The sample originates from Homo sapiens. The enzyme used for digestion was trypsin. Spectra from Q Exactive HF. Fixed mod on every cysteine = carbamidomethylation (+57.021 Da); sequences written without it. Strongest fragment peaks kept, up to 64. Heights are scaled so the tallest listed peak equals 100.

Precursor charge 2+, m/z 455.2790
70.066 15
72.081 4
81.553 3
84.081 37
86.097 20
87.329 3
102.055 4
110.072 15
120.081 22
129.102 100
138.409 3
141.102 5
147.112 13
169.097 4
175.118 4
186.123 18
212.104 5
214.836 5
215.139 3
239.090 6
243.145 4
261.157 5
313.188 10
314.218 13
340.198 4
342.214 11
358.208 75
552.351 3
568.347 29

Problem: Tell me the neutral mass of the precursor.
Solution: A neutral mass of 908.543 Da follows from (m/z − 1.00728) × 2.

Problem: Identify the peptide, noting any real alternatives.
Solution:
  GKGVPIPNK: very high, 99%

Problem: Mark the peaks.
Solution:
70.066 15 imm. P
72.081 4 imm. V
81.553 3 n/a
84.081 37 imm. K-17
86.097 20 imm. L/I
87.329 3 n/a
102.055 4 n/a
110.072 15 n/a
120.081 22 n/a
129.102 100 y1-18
138.409 3 n/a
141.102 5 n/a
147.112 13 y1
169.097 4 b2-17
175.118 4 n/a
186.123 18 b2
212.104 5 int PN
214.836 5 n/a
215.139 3 n/a
239.090 6 n/a
243.145 4 b3
261.157 5 y2
313.188 10 n/a
314.218 13 a4
340.198 4 y3-18
342.214 11 b4
358.208 75 y3
552.351 3 b6
568.347 29 y5

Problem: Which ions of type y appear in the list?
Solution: y1, y2, y3 and y5.

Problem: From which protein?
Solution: Pregnancy zone protein (PZP, P20742), residues 370 to 378; the same sequence is also encoded elsewhere (other genes: 1).